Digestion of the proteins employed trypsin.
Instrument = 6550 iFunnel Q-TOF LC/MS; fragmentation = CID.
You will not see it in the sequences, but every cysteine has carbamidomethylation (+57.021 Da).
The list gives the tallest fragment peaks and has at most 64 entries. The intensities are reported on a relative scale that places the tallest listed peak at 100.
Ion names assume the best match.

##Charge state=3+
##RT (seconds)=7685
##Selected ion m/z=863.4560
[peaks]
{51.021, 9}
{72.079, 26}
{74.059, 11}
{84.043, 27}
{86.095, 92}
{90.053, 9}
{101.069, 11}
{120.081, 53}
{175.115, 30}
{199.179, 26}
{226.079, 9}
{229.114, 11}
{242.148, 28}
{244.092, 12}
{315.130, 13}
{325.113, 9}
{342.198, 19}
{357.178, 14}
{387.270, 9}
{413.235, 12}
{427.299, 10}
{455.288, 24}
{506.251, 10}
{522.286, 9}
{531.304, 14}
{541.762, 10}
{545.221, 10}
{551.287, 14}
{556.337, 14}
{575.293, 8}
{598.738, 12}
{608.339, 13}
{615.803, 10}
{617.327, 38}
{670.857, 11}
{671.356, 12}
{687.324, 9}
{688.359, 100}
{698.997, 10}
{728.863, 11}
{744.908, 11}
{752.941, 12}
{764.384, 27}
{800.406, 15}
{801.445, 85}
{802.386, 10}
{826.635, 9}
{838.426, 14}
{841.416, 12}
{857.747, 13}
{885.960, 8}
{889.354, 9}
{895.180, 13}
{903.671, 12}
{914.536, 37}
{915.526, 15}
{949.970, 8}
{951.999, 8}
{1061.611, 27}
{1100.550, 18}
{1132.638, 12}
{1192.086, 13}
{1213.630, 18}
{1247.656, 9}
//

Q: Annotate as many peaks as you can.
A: imm. V at 72.079 | imm. L/I at 86.095 | imm. F at 120.081 | a2 at 199.179 | QD internal at 244.092 | QDA internal at 315.130 | b3 at 342.198 | LQD internal at 357.178 | y3 at 387.270 | b4 at 455.288 | y9++ at 531.304 | b5 at 556.337 | y5 at 617.327 | b6 at 671.356 | y6 at 688.359 | y13++ at 744.908 | b7 at 800.406 | y7 at 801.445 | y16-H2O++ at 885.960 | y8 at 914.536 | y9 at 1061.611 | b10 at 1100.550 | y10 at 1132.638 | b11 at 1213.630 | y11 at 1247.656

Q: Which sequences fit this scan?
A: LLDITDEQTALQDAFLLADDVLR
Est. probability: 99%